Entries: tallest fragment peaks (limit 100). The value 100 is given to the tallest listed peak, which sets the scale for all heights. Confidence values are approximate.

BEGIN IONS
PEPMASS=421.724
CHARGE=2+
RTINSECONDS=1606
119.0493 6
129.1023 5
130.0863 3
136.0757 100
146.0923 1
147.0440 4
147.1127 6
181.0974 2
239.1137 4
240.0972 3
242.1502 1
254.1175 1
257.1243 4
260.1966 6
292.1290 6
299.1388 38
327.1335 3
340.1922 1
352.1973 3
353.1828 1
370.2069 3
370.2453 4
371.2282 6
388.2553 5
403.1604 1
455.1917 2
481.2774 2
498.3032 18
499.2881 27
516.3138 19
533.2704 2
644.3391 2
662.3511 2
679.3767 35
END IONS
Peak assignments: 129.1023 -> y1-18; 130.0863 -> y1-17; 136.0757 -> Y immonium; 147.1127 -> y1; 242.1502 -> QL internal; 257.1243 -> QQ internal; 260.1966 -> y2; 292.1290 -> YQ internal; 299.1388 -> a2; 327.1335 -> b2; 340.1922 -> y5^2; 370.2069 -> QQL internal; 370.2453 -> y3-18; 371.2282 -> y3-17; 388.2553 -> y3; 455.1917 -> b3; 498.3032 -> y4-18; 499.2881 -> y4-17; 516.3138 -> y4; 533.2704 -> YQQL internal; 662.3511 -> y5-17; 679.3767 -> y5
Proposed peptide: YYQQLK - 50%; else YYQQIK - 50%

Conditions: In terms of species, the sample is from Homo sapiens. Digestion protease: trypsin. Fragmentation type: HCD.